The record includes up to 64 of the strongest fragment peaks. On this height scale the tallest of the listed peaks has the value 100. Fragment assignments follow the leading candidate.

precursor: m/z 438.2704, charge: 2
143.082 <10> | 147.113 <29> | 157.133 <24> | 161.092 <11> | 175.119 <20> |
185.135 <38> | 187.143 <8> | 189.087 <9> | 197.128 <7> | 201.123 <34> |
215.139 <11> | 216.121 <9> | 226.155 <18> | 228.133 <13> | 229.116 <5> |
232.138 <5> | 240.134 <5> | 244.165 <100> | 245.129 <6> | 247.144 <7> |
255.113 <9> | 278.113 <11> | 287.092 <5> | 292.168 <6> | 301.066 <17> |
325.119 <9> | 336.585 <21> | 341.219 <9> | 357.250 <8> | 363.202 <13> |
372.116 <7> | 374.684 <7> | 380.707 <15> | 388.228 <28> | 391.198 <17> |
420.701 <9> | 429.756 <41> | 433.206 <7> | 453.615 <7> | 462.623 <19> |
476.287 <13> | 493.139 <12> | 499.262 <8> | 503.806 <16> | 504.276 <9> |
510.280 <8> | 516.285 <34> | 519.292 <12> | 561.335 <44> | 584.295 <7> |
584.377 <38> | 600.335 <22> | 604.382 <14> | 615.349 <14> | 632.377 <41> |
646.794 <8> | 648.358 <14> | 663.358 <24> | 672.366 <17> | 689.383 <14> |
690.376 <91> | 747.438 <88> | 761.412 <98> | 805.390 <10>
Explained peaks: y1 147.113; y2-H2O 226.155; int. GGL 228.133; y2 244.165; int. YGG 278.113; b2 292.168; int. GGLL 341.219; y3 357.250; int. YGGL 391.198; precursor-NH3++ 429.756; b5 519.292; y6 584.377; a6 604.382; b6-NH3 615.349; b6 632.377; y7 747.438
Candidate: KYGGLLPK (0.98)
PTMs: none | Theoretical neutral mass: 874.5276 Da | Bond coverage: 5 of 7 | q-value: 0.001

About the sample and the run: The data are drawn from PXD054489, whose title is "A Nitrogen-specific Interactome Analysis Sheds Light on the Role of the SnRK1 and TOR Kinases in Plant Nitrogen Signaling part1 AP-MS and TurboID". Sampled organism(s): Arabidopsis thaliana. Conditions of this sample: strain: PSB-D cell culture; material: cell suspension culture cells. Enzyme used for proteolysis: trypsin. Acquired on Q Exactive.